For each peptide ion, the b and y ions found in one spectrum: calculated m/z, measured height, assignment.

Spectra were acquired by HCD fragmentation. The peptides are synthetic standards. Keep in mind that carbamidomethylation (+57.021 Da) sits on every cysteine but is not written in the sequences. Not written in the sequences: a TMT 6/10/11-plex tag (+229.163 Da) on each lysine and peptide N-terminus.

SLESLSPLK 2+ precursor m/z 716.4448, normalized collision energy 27
[
pic 586.413 intensité 100.0 y(3)
pic 673.445 intensité 63.0 y(4)
pic 376.276 intensité 60.0 y(1)
pic 559.329 intensité 60.0 b(3)
pic 846.477 intensité 44.0 b(6)
pic 759.445 intensité 42.0 b(5)
pic 317.202 intensité 39.0 b(1)
pic 646.361 intensité 33.0 b(4)
pic 430.286 intensité 32.0 b(2)
pic 873.561 intensité 27.0 y(6)
pic 786.529 intensité 14.0 y(5)
pic 1002.603 intensité 14.0 y(7)
pic 1056.614 intensité 10.0 b(8)
pic 489.360 intensité 4.0 y(2)
]

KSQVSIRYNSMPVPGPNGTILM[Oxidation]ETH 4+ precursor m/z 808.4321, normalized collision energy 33
[
pic 156.077 intensité 100.0 y(1)
pic 975.056 intensité 90.3 b(13)++
pic 876.995 intensité 52.8 b(11)++
pic 617.350 intensité 45.8 b(12)+++
pic 584.999 intensité 43.1 b(11)+++
pic 650.373 intensité 40.3 b(13)+++
pic 925.522 intensité 37.5 b(12)++
pic 257.124 intensité 29.2 y(2)
pic 641.808 intensité 26.4 y(12)++
pic 811.475 intensité 22.2 b(10)++
pic 646.286 intensité 15.3 y(5)
pic 541.319 intensité 11.1 b(10)+++
pic 1052.093 intensité 11.1 b(15)++
pic 1282.610 intensité 11.1 y(12)
pic 533.202 intensité 9.7 y(4)
pic 564.771 intensité 9.7 y(10)++
pic 386.167 intensité 6.9 y(3)
pic 1128.535 intensité 6.9 y(10)
pic 1185.557 intensité 6.9 y(11)
pic 682.724 intensité 5.6 b(14)+++
pic 701.731 intensité 5.6 b(15)+++
pic 759.371 intensité 5.6 y(6)
pic 862.481 intensité 5.6 b(20)+++
pic 587.428 intensité 4.2 b(1)
pic 593.282 intensité 2.8 y(11)++
]

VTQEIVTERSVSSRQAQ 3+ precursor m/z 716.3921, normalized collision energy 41
[
pic 687.387 intensité 100.0 b(4)
pic 800.472 intensité 40.0 b(5)
pic 329.239 intensité 34.0 b(1)
pic 558.345 intensité 29.0 b(3)
pic 862.438 intensité 26.0 y(8)
pic 147.076 intensité 25.0 y(1)
pic 509.773 intensité 21.0 y(9)++
pic 676.337 intensité 20.0 y(6)
pic 909.969 intensité 18.0 y(16)++
pic 730.894 intensité 17.0 y(13)++
pic 430.286 intensité 14.0 b(2)
pic 899.540 intensité 13.0 b(6)
pic 218.114 intensité 12.0 y(2)
pic 775.406 intensité 12.0 y(7)
pic 643.369 intensité 10.0 b(9)++
pic 823.452 intensité 9.0 b(13)++
pic 901.502 intensité 8.0 b(14)++
pic 589.305 intensité 7.0 y(5)
pic 736.420 intensité 7.0 b(11)++
pic 779.936 intensité 6.0 b(12)++
pic 502.273 intensité 5.0 y(4)
pic 686.885 intensité 5.0 b(10)++
pic 795.416 intensité 5.0 y(14)++
pic 624.818 intensité 4.0 y(11)++
pic 859.445 intensité 4.0 y(15)++
pic 1000.588 intensité 4.0 b(7)
pic 346.172 intensité 3.0 y(3)
pic 574.294 intensité 3.0 y(10)++
pic 1129.630 intensité 3.0 b(8)
]

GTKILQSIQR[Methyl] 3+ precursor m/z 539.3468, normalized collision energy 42
[
pic 189.135 intensité 100.0 y(1)
pic 550.366 intensité 81.0 b(6)++
pic 593.882 intensité 80.0 b(7)++
pic 429.794 intensité 58.0 b(4)++
pic 486.336 intensité 52.0 b(5)++
pic 373.252 intensité 31.0 b(3)++
pic 758.452 intensité 25.0 y(6)
pic 645.368 intensité 22.0 y(5)
pic 517.309 intensité 16.0 y(4)
pic 650.424 intensité 13.0 b(8)++
pic 871.536 intensité 13.0 y(7)
pic 714.453 intensité 12.0 b(9)++
pic 287.192 intensité 11.0 b(1)
pic 388.239 intensité 11.0 b(2)
pic 317.193 intensité 9.0 y(2)
pic 614.901 intensité 6.0 y(8)++
pic 665.424 intensité 6.0 y(9)++
pic 745.497 intensité 3.0 b(3)
pic 858.581 intensité 2.0 b(4)
]

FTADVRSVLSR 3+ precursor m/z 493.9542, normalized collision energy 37
[
pic 408.756 intensité 100.0 y(7)++
pic 664.350 intensité 54.0 b(4)
pic 561.336 intensité 16.0 y(5)
pic 175.119 intensité 7.0 y(1)
pic 549.323 intensité 6.0 b(3)
pic 377.239 intensité 5.0 b(1)
pic 478.286 intensité 5.0 b(2)
pic 375.235 intensité 3.0 y(3)
pic 474.303 intensité 3.0 y(4)
pic 460.264 intensité 2.0 b(6)++
pic 553.314 intensité 2.0 b(8)++
pic 609.856 intensité 2.0 b(9)++
pic 653.372 intensité 2.0 b(10)++
pic 262.151 intensité 1.0 y(2)
pic 359.222 intensité 1.0 y(6)++
pic 503.780 intensité 1.0 b(7)++
pic 552.312 intensité 1.0 y(10)++
pic 763.419 intensité 1.0 b(5)
]

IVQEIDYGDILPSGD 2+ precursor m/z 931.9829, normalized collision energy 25
[
pic 375.151 intensité 100.0 y(4)
pic 1488.815 intensité 36.0 b(11)
pic 488.235 intensité 15.0 y(5)
pic 1375.731 intensité 15.0 b(10)
pic 1262.647 intensité 14.0 b(9)
pic 927.535 intensité 9.0 b(6)
pic 812.508 intensité 7.0 b(5)
pic 278.098 intensité 5.0 y(3)
pic 1090.598 intensité 4.0 b(7)
pic 570.381 intensité 2.0 b(3)
pic 699.424 intensité 2.0 b(4)
pic 442.323 intensité 1.0 b(2)
pic 1147.620 intensité 1.0 b(8)
]

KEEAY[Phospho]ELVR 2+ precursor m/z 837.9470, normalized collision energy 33
[
pic 175.119 intensité 100.0 y(1)
pic 750.891 intensité 41.0 b(8)++
pic 701.357 intensité 38.0 b(7)++
pic 1500.775 intensité 35.0 b(8)
pic 644.815 intensité 31.0 b(6)++
pic 587.428 intensité 26.0 b(1)
pic 387.271 intensité 25.0 y(3)
pic 830.381 intensité 23.0 y(6)
pic 845.513 intensité 20.0 b(3)
pic 716.471 intensité 18.0 b(2)
pic 1401.707 intensité 16.0 b(7)
pic 274.187 intensité 15.0 y(2)
pic 1088.466 intensité 15.0 y(8)
pic 1288.623 intensité 9.0 b(6)
pic 580.294 intensité 7.0 b(5)++
pic 516.314 intensité 5.0 y(4)
pic 959.423 intensité 5.0 y(7)
]

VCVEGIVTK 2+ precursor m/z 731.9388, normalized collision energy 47
[
pic 489.269 intensité 100.0 b(2)
pic 329.239 intensité 85.0 b(1)
pic 774.402 intensité 69.0 b(5)
pic 477.323 intensité 48.0 y(2)
pic 376.276 intensité 47.0 y(1)
pic 717.380 intensité 40.0 b(4)
pic 576.392 intensité 30.0 y(3)
pic 588.338 intensité 23.0 b(3)
pic 887.486 intensité 17.0 b(6)
pic 746.497 intensité 13.0 y(5)
pic 875.540 intensité 6.0 y(6)
pic 986.554 intensité 5.0 b(7)
pic 1134.639 intensité 2.0 y(8)
]

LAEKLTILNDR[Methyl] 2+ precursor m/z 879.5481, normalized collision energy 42
[
pic 189.135 intensité 100.0 y(1)
pic 343.254 intensité 36.0 b(1)
pic 557.865 intensité 27.0 b(6)++
pic 543.334 intensité 23.0 b(3)
pic 414.291 intensité 21.0 b(2)
pic 614.407 intensité 16.0 b(7)++
pic 507.342 intensité 12.0 b(5)++
pic 531.289 intensité 11.0 y(4)
pic 900.592 intensité 11.0 b(4)
pic 1415.842 intensité 11.0 y(10)
pic 304.162 intensité 10.0 y(2)
pic 1569.962 intensité 8.0 b(10)
pic 670.950 intensité 7.0 b(8)++
pic 785.484 intensité 7.0 b(10)++
pic 858.504 intensité 7.0 y(7)
pic 1013.676 intensité 7.0 b(5)
pic 608.385 intensité 6.0 y(8)++
pic 1114.724 intensité 6.0 b(6)
pic 644.373 intensité 5.0 y(5)
pic 418.204 intensité 4.0 y(3)
]